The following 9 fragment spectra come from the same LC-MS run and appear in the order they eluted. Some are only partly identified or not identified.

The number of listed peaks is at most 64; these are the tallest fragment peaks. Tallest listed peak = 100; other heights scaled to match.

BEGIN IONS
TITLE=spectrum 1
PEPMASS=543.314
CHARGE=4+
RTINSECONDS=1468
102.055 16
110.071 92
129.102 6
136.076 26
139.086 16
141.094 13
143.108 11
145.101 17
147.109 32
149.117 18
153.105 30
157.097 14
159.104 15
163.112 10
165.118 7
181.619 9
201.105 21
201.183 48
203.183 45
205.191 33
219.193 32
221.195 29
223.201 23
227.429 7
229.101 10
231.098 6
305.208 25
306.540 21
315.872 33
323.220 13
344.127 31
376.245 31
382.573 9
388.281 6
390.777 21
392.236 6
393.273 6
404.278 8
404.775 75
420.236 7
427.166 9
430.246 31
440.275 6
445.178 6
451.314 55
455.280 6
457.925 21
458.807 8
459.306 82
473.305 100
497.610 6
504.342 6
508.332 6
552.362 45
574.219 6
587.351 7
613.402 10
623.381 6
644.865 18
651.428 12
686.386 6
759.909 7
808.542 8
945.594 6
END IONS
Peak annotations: 473.305 is b3++, 110.071 is immonium H, 404.775 is b2++, 451.314 is y1, 552.362 is y2, 315.872 is b3+++, 344.127 is internal-PMD, 430.246 is b6+++, 376.245 is b1, 305.208 is cleaved tag, 644.865 is b6++, 102.055 is immonium E, 651.428 is y3, 808.542 is b2, 587.351 is b5++, 759.909 is b8++, 686.386 is b7-H2O++, 945.594 is b3
Likeliest peptide: [+304.2054]-AK[+304.2054]HPMDTEVTK[+304.2054] via the M+1 peak, confident
Modified residues: an iTRAQ 8-plex tag on the N-terminus, an iTRAQ 8-plex tag on K2 and an iTRAQ 8-plex tag on K11; Calculated monoisotopic mass: 2168.2392 Da; Intensity explained: 44%; Backbone bonds with an ion: 8 of 10

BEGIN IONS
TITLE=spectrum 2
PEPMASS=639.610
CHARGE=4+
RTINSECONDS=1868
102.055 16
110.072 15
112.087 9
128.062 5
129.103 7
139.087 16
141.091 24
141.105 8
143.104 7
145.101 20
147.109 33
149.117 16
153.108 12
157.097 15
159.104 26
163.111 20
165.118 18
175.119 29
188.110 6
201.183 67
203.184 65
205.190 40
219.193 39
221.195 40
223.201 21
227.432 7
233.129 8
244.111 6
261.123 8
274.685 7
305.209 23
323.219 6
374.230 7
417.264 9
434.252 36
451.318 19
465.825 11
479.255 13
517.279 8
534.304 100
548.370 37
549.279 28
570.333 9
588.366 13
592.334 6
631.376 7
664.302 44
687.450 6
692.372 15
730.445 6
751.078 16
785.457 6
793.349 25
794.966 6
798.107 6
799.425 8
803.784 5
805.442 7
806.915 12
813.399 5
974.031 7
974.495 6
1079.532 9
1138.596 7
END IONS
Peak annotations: 664.302 is b3, 548.370 is y2, 434.252 is b1, 549.279 is b2, 793.349 is b4, 305.209 is cleaved tag, 451.318 is y1, 102.055 is immonium E, 588.366 is y9+++, 465.825 is y5++, 112.087 is immonium R-NH3, 274.685 is y2++, 631.376 is y10+++, 687.450 is y3-NH3, 813.399 is b8++
Likeliest peptide: [+304.2054]-EDDEPC[+71.0371]K[+304.2054]EILRPK[+304.2054], likely

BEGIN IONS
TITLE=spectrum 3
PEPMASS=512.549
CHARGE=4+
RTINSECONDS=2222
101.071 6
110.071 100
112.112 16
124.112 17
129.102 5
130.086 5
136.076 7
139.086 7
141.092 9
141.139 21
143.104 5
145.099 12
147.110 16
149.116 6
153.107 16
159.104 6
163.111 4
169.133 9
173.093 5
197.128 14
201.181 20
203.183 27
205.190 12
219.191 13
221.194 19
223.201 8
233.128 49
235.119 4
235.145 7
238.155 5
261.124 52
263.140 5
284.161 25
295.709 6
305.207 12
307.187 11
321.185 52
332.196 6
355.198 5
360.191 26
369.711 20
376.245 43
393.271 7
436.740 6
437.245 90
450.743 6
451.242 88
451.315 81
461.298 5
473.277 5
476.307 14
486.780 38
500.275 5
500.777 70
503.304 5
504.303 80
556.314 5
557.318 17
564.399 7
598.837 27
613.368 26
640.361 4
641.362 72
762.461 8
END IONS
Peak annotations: 110.071 is immonium H, 451.242 is b5++, 451.315 is y1, 504.303 is b2, 641.362 is b3, 500.777 is b6++, 261.124 is internal-PY, 321.185 is b3++, 233.128 is internal-PY-CO, 376.245 is b1, 598.837 is b8++, 360.191 is internal-PYV, 613.368 is a3, 369.711 is b4++, 557.318 is b7++, 197.128 is internal-LT[-18.0106], 476.307 is a2, 169.133 is internal-LT[-18.0106]-CO, 762.461 is y4-H2O, 564.399 is y2, 136.076 is immonium Y, 101.071 is immonium Q, 235.119 is internal-HP
Likeliest peptide: [+304.2054]-AQHPYVLT[-18.0106]ADTLK[+304.2054], likely / [+304.2054]-AQHPYVLTADT[-18.0106]LK[+304.2054], unlikely / [+304.2054]-AQHPYVLTAD[-18.0106]TLK[+304.2054], unlikely
Positional isomers that this scan does not fully resolve.

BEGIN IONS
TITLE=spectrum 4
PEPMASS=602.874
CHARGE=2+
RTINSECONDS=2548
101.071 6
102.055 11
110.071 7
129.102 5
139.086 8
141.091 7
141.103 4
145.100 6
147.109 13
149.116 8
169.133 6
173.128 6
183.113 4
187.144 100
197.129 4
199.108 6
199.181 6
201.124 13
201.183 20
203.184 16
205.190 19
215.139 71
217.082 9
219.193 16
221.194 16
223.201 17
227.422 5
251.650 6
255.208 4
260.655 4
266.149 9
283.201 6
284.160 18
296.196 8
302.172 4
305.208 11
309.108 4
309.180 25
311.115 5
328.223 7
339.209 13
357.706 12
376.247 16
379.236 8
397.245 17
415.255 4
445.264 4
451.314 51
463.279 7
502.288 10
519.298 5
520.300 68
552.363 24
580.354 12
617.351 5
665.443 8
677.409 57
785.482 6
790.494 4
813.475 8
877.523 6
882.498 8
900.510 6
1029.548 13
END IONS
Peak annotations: 187.144 is a2, 215.139 is b2, 677.409 is y3, 451.314 is y1, 552.363 is y7++, 397.245 is b4-H2O, 201.124 is internal-LS, 580.354 is y2, 102.055 is immonium E, 328.223 is b3, 877.523 is y5, 173.128 is internal-LS-CO, 197.129 is b2-H2O, 790.494 is y4, 415.255 is b4, 183.113 is internal-LS-H2O
Likeliest peptide: TLLSLPEK[+304.2054], confident
Modified residues: an iTRAQ 8-plex tag on K8; Calculated monoisotopic mass: 1203.7381 Da; Intensity explained: 44%; Backbone bonds with an ion: 7 of 7

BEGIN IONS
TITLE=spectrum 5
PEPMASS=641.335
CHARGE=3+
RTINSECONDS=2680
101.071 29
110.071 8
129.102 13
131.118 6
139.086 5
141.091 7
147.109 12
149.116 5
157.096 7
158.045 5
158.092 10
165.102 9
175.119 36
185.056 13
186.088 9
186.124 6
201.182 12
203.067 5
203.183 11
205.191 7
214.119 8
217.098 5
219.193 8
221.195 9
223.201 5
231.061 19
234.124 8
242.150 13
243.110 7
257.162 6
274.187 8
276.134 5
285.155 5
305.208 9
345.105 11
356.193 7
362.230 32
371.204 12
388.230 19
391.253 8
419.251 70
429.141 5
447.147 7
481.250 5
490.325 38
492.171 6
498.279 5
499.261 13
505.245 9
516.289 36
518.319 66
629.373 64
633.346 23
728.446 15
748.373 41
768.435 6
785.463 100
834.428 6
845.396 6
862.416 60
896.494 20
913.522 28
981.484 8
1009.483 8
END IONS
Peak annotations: 785.463 is y7, 419.251 is b2, 518.319 is b3, 629.373 is y5, 862.416 is b6, 748.373 is b5, 490.325 is a3, 516.289 is y4, 175.119 is y1, 362.230 is b1, 101.071 is immonium Q, 913.522 is y8, 633.346 is b4, 896.494 is y8-NH3, 231.061 is internal-N[+0.9840]D, 388.230 is y3, 728.446 is y6, 129.102 is internal-GV-CO, 499.261 is y4-NH3, 242.150 is internal-LQ, 371.204 is y3-NH3, 345.105 is internal-N[+0.9840]DN, 158.092 is y1-NH3, 186.088 is internal-QG, 1009.483 is b7, 274.187 is y2, 391.253 is a2, 214.119 is internal-NV, 243.110 is internal-QN, 157.096 is internal-GV, 356.193 is internal-LQN, 834.428 is a6, 492.171 is internal-N[+0.9840]DNF, 845.396 is b6-NH3, 768.435 is y7-NH3, 257.162 is y2-NH3, 186.124 is internal-NV-CO, 285.155 is internal-QGV, 276.134 is internal-FQ, 498.279 is y4-H2O, 203.067 is internal-N[+0.9840]D-CO
Likeliest peptide: [+304.2054]-GGVN[+0.9840]DNFQGVLQNVR, confident
Modified residues: an iTRAQ 8-plex tag on the N-terminus and deamidation on N4; Calculated monoisotopic mass: 1920.9960 Da; Intensity explained: 84%; Backbone bonds with an ion: 14 of 14

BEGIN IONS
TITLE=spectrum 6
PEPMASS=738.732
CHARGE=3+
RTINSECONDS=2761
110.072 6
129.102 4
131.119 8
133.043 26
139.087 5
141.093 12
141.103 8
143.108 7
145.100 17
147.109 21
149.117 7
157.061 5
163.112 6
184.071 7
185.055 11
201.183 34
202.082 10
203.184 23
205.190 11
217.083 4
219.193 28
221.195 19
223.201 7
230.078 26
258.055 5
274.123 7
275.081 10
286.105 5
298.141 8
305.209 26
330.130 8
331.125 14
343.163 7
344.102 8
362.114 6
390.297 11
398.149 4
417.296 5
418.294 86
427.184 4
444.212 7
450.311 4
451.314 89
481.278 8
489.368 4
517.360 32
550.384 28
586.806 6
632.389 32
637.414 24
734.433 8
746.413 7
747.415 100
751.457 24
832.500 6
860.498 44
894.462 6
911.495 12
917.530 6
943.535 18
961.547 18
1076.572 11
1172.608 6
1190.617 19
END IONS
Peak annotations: 747.415 is b4, 451.314 is y1, 418.294 is b1, 860.498 is b5, 632.389 is b3, 517.360 is b2, 550.384 is y2, 230.078 is internal-N[+0.9840]N, 133.043 is immonium C(cam), 305.209 is cleaved tag, 751.457 is y4, 637.414 is y3, 1190.617 is b8, 961.547 is b6, 943.535 is b6-H2O, 331.125 is internal-TN[+0.9840]N, 911.495 is y5, 1076.572 is b7, 390.297 is a1, 275.081 is internal-C[+57.0215]N, 202.082 is internal-NS, 734.433 is y4-NH3, 330.130 is internal-VDD, 274.123 is internal-LC[+57.0215], 184.071 is internal-NS-H2O, 832.500 is a5, 1172.608 is b8-H2O, 894.462 is y5-NH3, 489.368 is a2
Likeliest peptide: [+304.2054]-IVDDLTN[+0.9840]NLC[+57.0215]NSVK[+304.2054], likely / [+304.2054]-IVDDLTNN[+0.9840]LC[+57.0215]NSVK[+304.2054], unlikely
Positional isomers that this scan does not fully resolve.

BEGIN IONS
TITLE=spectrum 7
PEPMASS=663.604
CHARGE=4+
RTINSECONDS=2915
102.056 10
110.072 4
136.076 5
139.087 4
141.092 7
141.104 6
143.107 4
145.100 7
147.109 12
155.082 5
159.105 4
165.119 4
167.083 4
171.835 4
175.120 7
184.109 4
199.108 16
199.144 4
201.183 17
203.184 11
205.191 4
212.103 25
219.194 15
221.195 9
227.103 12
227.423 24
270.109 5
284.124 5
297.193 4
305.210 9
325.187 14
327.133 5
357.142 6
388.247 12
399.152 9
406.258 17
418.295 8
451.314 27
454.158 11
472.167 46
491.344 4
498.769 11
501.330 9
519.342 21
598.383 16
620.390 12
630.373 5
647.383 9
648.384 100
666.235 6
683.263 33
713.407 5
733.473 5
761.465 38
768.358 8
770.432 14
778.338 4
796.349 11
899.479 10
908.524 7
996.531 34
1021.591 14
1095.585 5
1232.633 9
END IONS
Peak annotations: 648.384 is b3, 472.167 is internal-PGN[+0.9840]SD, 761.465 is b4, 996.531 is y6, 451.314 is y1, 212.103 is internal-PN, 519.342 is b2, 406.258 is b1, 598.383 is y2, 199.108 is internal-PE-CO, 770.432 is y4, 325.187 is internal-PNI, 620.390 is a3, 227.103 is internal-PE, 498.769 is y6++, 102.056 is immonium E, 899.479 is y5, 399.152 is internal-PEGD, 1232.633 is b9, 501.330 is b2-H2O, 305.210 is cleaved tag, 630.373 is b3-H2O, 155.082 is internal-PG, 1095.585 is y7, 713.407 is y3, 270.109 is internal-PGN[+0.9840], 284.124 is internal-PEG, 733.473 is a4, 491.344 is a2, 184.109 is internal-PN-CO
Likeliest peptide: [+304.2054]-TLEIPGN[+0.9840]SDPNIVPEGDFK[+304.2054], likely / [+304.2054]-TLEIPGNSDPN[+0.9840]IVPEGDFK[+304.2054], unlikely

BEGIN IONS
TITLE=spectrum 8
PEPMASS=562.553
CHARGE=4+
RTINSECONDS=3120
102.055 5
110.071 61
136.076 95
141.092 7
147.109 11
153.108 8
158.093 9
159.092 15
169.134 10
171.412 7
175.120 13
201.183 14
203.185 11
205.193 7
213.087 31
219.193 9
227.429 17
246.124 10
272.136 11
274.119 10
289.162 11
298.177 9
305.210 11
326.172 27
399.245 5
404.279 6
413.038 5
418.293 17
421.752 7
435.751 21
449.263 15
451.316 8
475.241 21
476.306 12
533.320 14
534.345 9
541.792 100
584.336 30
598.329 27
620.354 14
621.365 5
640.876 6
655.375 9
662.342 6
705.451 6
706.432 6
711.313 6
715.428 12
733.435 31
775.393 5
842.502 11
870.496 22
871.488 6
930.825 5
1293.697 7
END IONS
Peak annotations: 541.792 is b7++, 136.076 is immonium Y, 110.071 is immonium H, 733.435 is b4, 213.087 is internal-PD, 326.172 is internal-PDL, 598.329 is b8++, 870.496 is b5, 435.751 is b5++, 475.241 is y3, 418.293 is b1, 159.092 is immonium W, 620.354 is b3, 533.320 is b2, 175.120 is y1, 715.428 is b4-H2O, 305.210 is cleaved tag, 289.162 is y2, 842.502 is a5, 272.136 is y2-NH3, 246.124 is internal-SW-CO, 274.119 is internal-SW, 158.093 is y1-NH3, 775.393 is y6
Likeliest peptide: [+304.2054]-LDSLHPDLIYNVSWNR via the M+1 peak, confident
Modified residues: an iTRAQ 8-plex tag on the N-terminus; Calculated monoisotopic mass: 2245.1798 Da; Intensity explained: 68%; Backbone bonds with an ion: 11 of 15

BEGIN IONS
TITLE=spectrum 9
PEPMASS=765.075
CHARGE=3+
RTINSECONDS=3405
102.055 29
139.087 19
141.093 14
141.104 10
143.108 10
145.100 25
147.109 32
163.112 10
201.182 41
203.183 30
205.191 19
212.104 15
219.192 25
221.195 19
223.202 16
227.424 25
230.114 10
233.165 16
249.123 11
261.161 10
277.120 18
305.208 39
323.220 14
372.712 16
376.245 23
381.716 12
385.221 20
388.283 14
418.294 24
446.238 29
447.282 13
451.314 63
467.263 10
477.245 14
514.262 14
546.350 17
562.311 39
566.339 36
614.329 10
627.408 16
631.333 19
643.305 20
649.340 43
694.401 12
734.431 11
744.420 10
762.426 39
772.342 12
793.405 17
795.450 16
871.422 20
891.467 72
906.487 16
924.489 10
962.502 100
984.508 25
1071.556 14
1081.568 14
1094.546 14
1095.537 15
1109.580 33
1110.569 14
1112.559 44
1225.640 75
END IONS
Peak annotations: 962.502 is b7, 891.467 is b6, 451.314 is y1, 649.340 is b4, 762.426 is b5, 562.311 is b3, 305.208 is cleaved tag, 566.339 is y2, 1109.580 is b8, 102.055 is immonium E, 376.245 is b1, 631.333 is b4-H2O, 795.450 is y4, 906.487 is y5-H2O, 1071.556 is y6, 447.282 is b2, 694.401 is y3, 734.431 is a5, 924.489 is y5, 744.420 is b5-H2O
Likeliest peptide: [+304.2054]-AAN[+0.9840]SLEAFIFETQDK[+304.2054], confident
Modified residues: an iTRAQ 8-plex tag on the N-terminus, deamidation on N3 and an iTRAQ 8-plex tag on K15; Calculated monoisotopic mass: 2292.2099 Da; Intensity explained: 43%; Backbone bonds with an ion: 14 of 14

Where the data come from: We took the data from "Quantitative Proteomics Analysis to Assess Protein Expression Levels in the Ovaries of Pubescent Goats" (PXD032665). This sample is of Capra hircus origin. Cleavage enzyme: trypsin. The peptides were measured on Q Exactive HF.